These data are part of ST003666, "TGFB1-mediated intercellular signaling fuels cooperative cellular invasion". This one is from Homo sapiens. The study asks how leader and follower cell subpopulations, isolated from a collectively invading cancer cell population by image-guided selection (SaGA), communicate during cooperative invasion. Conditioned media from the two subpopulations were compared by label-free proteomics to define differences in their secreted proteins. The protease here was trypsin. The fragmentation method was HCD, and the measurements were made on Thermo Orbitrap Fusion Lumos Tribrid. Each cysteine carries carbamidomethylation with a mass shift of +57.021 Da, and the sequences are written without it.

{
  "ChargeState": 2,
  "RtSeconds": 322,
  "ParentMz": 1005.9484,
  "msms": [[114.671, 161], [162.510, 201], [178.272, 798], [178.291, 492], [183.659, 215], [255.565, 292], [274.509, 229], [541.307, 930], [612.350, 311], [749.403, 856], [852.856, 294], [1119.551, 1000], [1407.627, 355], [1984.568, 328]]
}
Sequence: GAGGQSM[Oxidation]SEAPTGDHAPAPTR (confidence 60%)
Measured neutral mass: 2009.882 Da
Ion assignments: y5 = 541.307, y6 = 612.350, y7 = 749.403, y11 = 1119.551